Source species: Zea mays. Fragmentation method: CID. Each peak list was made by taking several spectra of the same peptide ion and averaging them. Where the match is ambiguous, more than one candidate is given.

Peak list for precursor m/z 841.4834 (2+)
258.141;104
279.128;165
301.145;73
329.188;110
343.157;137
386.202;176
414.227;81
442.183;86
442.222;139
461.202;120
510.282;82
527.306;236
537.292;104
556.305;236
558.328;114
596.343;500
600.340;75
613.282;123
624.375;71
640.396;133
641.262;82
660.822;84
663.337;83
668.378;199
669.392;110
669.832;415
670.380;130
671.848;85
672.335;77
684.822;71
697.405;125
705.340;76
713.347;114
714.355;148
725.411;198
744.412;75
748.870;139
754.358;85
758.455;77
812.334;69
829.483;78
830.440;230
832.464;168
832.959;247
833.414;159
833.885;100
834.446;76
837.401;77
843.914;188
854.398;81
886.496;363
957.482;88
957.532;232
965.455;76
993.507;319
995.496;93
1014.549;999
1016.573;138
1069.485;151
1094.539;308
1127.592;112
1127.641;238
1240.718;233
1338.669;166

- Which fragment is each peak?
  y5: 558.328
y7 +TV: 758.455
y8 +A: 829.483
y9 +G: 886.496
y10 +A: 957.532
y11 +G: 1014.549
y12 +I: 1127.641
y13 +L: 1240.718
y14^2 +V: 670.380
b4: 343.157
b5 +V: 442.222
b7 +LI: 668.378
b8 +G: 725.411
b6-H2O: 537.292
a3: 258.141
a5: 414.227
a7: 640.396
a8: 697.405
prec-H2O^2: 832.464
prec-NH3^2: 832.959
int. AGAT: 301.145
b7 M+1: 669.392

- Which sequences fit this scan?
  IGDGVLIGAGATVLGNVR, near certain, 99%

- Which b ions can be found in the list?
  b4, b5, b7 and b8.